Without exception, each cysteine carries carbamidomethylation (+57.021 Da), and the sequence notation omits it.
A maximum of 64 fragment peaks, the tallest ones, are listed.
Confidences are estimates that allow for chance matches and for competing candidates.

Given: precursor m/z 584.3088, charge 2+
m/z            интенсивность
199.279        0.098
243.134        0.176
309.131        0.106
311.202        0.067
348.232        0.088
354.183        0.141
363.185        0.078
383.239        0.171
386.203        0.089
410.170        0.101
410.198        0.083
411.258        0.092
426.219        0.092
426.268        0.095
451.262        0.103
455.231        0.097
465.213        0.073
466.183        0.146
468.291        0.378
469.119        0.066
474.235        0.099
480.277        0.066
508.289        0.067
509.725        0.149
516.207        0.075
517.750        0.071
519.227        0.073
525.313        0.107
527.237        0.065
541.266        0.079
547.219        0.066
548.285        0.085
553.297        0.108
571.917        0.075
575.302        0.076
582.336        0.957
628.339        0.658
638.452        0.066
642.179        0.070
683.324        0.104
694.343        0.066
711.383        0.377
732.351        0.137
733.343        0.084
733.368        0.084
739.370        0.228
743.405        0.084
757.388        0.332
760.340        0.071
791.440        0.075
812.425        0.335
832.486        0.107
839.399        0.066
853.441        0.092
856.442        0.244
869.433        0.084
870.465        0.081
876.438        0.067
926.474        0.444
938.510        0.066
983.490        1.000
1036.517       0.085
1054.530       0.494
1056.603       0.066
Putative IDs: {"LAGGGTEGGPPVR": 0.99}
Formula: C49H82N16O17; Calculated mass: 1166.6044 Da; Precursor mass error: -1.1 ppm; Explained intensity: 47%; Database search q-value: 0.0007; Neutral mass: 1166.603 Da
Fragment annotation: y9-H2O++ = 426.219 | y4-NH3+ = 451.262 | y10-NH3++ = 455.231 | y4+ = 468.291 | y5-NH3+ = 508.289 | y5+ = 525.313 | prec-H2O++ = 575.302 | y6+ = 582.336 | y7-NH3+ = 694.343 | y7+ = 711.383 | y8+ = 812.425 | y9+ = 869.433 | y10+ = 926.474 | y11+ = 983.490 | y12-H2O+ = 1036.517 | y12+ = 1054.530

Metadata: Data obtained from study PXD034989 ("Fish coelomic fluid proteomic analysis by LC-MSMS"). The peptides result from digestion with trypsin. Tandem mass spectra were obtained on timsTOF Pro.